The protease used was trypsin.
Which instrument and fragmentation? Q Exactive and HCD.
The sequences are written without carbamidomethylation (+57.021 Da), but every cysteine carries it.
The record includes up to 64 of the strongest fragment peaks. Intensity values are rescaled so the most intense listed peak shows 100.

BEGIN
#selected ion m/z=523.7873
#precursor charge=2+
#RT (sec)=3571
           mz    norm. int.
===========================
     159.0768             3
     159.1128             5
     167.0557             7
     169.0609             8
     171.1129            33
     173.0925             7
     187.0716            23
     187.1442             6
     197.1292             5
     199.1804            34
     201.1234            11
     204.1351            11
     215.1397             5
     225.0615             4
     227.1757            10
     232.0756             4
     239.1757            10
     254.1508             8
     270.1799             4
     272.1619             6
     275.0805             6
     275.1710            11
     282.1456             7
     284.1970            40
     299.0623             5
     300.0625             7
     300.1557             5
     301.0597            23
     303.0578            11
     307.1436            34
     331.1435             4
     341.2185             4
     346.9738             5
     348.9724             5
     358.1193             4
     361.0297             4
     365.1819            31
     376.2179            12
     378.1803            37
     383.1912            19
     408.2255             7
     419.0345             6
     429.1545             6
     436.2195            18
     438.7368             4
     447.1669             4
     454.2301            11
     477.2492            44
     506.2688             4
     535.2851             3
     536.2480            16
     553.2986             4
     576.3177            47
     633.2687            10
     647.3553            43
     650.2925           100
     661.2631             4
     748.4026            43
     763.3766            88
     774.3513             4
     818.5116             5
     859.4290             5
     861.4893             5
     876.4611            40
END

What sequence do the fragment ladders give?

A precursor at m/z 523.7873 with charge 2+ means a neutral mass of 1045.560 Da.

For the y series, read from the C-terminus and start from water plus a proton (19.018):
y2 204.1351: +185.1173 = possibly G + K (order not shown)
y3 275.1710: +71.0359 = A
y4 376.2179: +101.0469 = T
y5 536.2480: +160.0301 = C(+57.02)
y6 650.2925: +114.0445 = N
y7 763.3766: +113.0841 = L/I
y8 876.4611: +113.0845 = L/I
From the end of the y ladder to the whole peptide (MH+): 170.11 = possibly A + V, or G + L/I (order not shown)

b series (read from the N-terminus; start 1.007, a proton):
b2 171.1129: +170.1056 = possibly A + V, or G + L/I (order not shown)
b3 284.1970: +113.0841 = L/I

The steps fix <gap 170.1056>LLNCTA<gap 185.1173>, where a mass stands for residues that they leave open. Mass does not tell L from I, so L stands for either.

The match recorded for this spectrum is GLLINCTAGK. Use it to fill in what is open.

170.1056: GL, 170.106 by calculation
185.1173: GK, 185.116 by calculation
Total: 1045.559 Da calculated, 1045.560 Da from the precursor.

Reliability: near certain, 99%
Explained peaks:
171.11  b2
204.14  y2
275.17  y3
284.20  b3
341.22  internal LIN
376.22  y4
438.74  y8^2
447.17  internal NCTA
536.25  y5
633.27  y6-NH3
650.29  y6
763.38  y7
859.43  y8-NH3
876.46  y8